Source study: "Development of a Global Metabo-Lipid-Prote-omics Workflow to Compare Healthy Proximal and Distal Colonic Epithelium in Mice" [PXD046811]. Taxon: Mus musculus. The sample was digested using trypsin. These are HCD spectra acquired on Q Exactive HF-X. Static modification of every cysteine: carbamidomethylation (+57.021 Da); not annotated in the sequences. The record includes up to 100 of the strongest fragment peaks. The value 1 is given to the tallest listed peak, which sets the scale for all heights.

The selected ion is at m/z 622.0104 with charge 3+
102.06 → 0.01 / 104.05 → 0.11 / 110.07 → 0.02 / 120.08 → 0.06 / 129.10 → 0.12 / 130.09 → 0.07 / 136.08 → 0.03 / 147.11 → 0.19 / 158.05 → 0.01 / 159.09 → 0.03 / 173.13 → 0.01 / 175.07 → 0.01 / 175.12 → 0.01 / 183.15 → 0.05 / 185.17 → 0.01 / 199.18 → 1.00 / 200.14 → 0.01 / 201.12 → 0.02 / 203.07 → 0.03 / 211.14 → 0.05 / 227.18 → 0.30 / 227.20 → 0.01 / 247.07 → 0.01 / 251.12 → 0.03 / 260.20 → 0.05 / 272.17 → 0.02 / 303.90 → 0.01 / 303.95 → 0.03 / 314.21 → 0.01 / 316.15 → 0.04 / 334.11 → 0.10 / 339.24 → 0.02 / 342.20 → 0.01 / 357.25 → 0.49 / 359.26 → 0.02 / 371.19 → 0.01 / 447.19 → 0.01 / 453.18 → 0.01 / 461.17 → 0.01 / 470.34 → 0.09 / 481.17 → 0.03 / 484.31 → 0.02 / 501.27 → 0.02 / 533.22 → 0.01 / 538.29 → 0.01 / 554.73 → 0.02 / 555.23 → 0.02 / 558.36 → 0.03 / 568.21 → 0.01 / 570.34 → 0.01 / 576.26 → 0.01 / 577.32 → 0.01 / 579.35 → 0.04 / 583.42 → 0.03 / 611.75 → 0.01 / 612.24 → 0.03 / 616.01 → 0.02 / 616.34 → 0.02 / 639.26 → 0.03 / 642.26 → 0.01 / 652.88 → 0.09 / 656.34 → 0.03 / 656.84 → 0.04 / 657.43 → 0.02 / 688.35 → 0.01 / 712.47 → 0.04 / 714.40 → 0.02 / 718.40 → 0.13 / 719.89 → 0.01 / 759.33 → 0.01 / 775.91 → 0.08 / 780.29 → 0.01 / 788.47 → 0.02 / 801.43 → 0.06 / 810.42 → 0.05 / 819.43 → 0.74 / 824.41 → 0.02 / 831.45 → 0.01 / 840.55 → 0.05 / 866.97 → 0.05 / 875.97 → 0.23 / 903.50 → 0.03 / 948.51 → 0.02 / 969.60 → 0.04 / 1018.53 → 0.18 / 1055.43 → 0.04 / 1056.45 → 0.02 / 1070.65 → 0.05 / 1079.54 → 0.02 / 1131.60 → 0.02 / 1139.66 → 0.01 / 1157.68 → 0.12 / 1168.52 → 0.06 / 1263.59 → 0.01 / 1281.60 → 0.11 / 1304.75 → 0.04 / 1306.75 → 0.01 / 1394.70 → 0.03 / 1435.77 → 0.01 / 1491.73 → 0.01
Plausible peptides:
1. ILSDMFSTEKEILPLK	firm, 99%
Mods: none
Precursor error: +1.6 ppm
Matched intensity: 80%
Bond coverage: 14 of 15
Neutral mass: 1863.009 Da
Peak labels: 147.11 (y1 +K), 260.20 (y2 +L), 357.25 (y3 +P), 470.34 (y4 +L), 583.42 (y5 +I), 840.55 (y7 +KE), 969.60 (y8 +E), 1070.65 (y9 +T), 1157.68 (y10 +S), 579.35 (y10++), 1304.75 (y11 +F), 652.88 (y11++), 718.40 (y12++ +M), 775.91 (y13++ +D), 819.43 (y14++ +S), 875.97 (y15++ +L), 227.18 (b2 +IL), 314.21 (b3 +S), 1281.60 (b11), 1394.70 (b12 +I), 129.10 (y1-H2O), 130.09 (y1-NH3), 339.24 (y3-H2O), 1139.66 (y10-H2O), 570.34 (y10-H2O++), 810.42 (y14-H2O++), 866.97 (y15-H2O++), 1263.59 (b11-H2O), 199.18 (a2), 616.01 (prec-H2O+++), 173.13 (internal LS-CO), 175.07 (internal SD-CO), 183.15 (internal LP-CO), 201.12 (internal LS), 203.07 (internal SD), 211.14 (internal LP), 247.07 (internal DM), 316.15 (internal LSD), 334.11 (internal SDM), 447.19 (internal LSDM), 481.17 (internal SDMF), 484.31 (internal KEIL), 102.06 (imm(E)), 104.05 (imm(M)), 120.08 (imm(F)), 616.34 (prec-H2O+++ 13C)
Probable second peptide in the scan: LIDDMVAQVLK (2+), giving 342.20 (b3), 558.36 (y5), 657.43 (y6), 788.47 (y7), 903.50 (y8), 1018.53 (y9)